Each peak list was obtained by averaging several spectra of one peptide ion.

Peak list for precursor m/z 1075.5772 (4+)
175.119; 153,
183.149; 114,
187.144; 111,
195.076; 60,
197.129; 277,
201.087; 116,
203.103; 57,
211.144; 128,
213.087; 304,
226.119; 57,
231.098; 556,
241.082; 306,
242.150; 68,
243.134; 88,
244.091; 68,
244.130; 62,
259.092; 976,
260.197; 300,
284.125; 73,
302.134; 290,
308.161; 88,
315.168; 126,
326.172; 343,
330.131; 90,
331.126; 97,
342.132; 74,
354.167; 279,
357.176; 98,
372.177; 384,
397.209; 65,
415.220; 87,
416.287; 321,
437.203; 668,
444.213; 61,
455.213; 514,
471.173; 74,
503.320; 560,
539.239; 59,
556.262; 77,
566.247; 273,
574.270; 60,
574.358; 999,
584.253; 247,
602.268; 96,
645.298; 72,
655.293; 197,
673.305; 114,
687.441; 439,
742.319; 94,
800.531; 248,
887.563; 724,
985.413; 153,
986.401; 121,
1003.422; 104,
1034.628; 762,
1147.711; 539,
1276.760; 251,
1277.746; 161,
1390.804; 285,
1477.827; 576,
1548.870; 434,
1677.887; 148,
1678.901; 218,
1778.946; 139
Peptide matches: {"QKGSLYVTRPSLQGYITTREELTEASNELFSLIASGVIK": "fairly confident, 90%"}
Mods: none
Formula: C191H312N50O62
Monoisotopic mass: 4298.2798 Da
Backbone bonds with an ion: 16 of 38
Residues whose order the peaks leave open: Q1-Y15, I16-L22, G36-V37, I38-K39
Fragment assignments:
175.119; 153 <n/a>,
183.149; 114 <n/a>,
187.144; 111 <n/a>,
195.076; 60 <n/a>,
197.129; 277 <n/a>,
201.087; 116 <internal EA>,
203.103; 57 <internal TT>,
211.144; 128 <n/a>,
213.087; 304 <internal TE-H2O>,
226.119; 57 <internal SGV-H2O>,
231.098; 556 <internal TE>,
241.082; 306 <internal EE-H2O>,
242.150; 68 <internal LQ>,
243.134; 88 <internal EL>,
244.091; 68 <internal NE>,
244.130; 62 <internal SGV>,
259.092; 976 <internal EE>,
260.197; 300 <y2>,
284.125; 73 <internal TEA-H2O>,
302.134; 290 <internal TEA>,
308.161; 88 <n/a>,
315.168; 126 <internal ASGV>,
326.172; 343 <n/a>,
330.131; 90 <n/a>,
331.126; 97 <internal SNE>,
342.132; 74 <n/a>,
354.167; 279 <internal EEL-H2O>,
357.176; 98 <internal NEL>,
372.177; 384 <internal EEL>,
397.209; 65 <n/a>,
415.220; 87 <internal LTEA>,
416.287; 321 <y4>,
437.203; 668 <n/a>,
444.213; 61 <internal SNEL>,
455.213; 514 <n/a>,
471.173; 74 <n/a>,
503.320; 560 <y5>,
539.239; 59 <n/a>,
556.262; 77 <n/a>,
566.247; 273 <n/a>,
574.270; 60 <n/a>,
574.358; 999 <y6>,
584.253; 247 <n/a>,
602.268; 96 <n/a>,
645.298; 72 <n/a>,
655.293; 197 <n/a>,
673.305; 114 <n/a>,
687.441; 439 <y7>,
742.319; 94 <n/a>,
800.531; 248 <y8>,
887.563; 724 <y9>,
985.413; 153 <n/a>,
986.401; 121 <n/a>,
1003.422; 104 <n/a>,
1034.628; 762 <y10>,
1147.711; 539 <y11>,
1276.760; 251 <y12>,
1277.746; 161 <y12 isotope>,
1390.804; 285 <y13>,
1477.827; 576 <y14>,
1548.870; 434 <y15>,
1677.887; 148 <y16>,
1678.901; 218 <b15>,
1778.946; 139 <y17>

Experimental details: This sample is of Escherichia coli origin. Method used for fragmentation: HCD.